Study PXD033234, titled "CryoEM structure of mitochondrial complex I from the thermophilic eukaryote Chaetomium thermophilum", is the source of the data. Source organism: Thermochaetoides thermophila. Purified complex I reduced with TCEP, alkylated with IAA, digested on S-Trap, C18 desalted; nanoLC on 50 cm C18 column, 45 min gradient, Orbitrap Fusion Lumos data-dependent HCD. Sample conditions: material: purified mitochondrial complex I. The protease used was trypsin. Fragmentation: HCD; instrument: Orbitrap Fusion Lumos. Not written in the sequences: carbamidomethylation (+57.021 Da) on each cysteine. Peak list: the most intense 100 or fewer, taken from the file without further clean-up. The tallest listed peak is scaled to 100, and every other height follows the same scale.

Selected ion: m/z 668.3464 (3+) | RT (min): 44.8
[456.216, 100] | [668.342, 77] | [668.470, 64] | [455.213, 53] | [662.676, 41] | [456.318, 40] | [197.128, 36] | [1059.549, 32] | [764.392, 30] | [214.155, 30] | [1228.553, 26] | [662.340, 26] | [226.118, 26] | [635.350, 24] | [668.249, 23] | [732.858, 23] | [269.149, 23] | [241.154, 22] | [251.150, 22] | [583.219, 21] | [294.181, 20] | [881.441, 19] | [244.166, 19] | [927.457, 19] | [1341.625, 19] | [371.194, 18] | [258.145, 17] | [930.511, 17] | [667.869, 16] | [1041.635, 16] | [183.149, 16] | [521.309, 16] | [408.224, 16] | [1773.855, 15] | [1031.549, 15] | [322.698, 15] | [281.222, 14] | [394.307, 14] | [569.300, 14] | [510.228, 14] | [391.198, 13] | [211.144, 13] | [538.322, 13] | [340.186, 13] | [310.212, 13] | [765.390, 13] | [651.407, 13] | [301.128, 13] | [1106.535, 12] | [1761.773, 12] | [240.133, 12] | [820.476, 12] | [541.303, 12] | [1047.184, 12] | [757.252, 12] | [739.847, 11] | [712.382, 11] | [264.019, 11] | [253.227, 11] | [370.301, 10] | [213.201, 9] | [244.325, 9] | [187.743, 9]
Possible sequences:
1) QLGLLHLGDEYENLNFK | secure
Formula: C91H139N23O28
Bond coverage: 10 of 16
Source protein: Transmembrane GTPase-like protein (CTHT_0026580, G0S6K9)
Position in protein: 719-735
Protein's organism: Chaetomium thermophilum
Precursor neutral mass: 2002.017 Da
Order not fixed by the main ion series: Q1-L2, G3-L5, G8-E10, F16-K17
Matched peaks:
m/z 668.342: p+++
m/z 662.676: p-H2O+++ M+1
m/z 1059.549: b10-NH3
m/z 764.392: y6
m/z 214.155: a2
m/z 1228.553: y10
m/z 662.340: p-H2O+++
m/z 635.350: y5
m/z 732.858: b13-H2O++
m/z 294.181: y2
m/z 881.441: y15++
m/z 927.457: y7
m/z 1341.625: y11
m/z 930.511: b9-NH3
m/z 521.309: y4
m/z 408.224: y3
m/z 322.698: b6-H2O++
m/z 391.198: y3-NH3
m/z 765.390: y6 M+1
m/z 739.847: y12++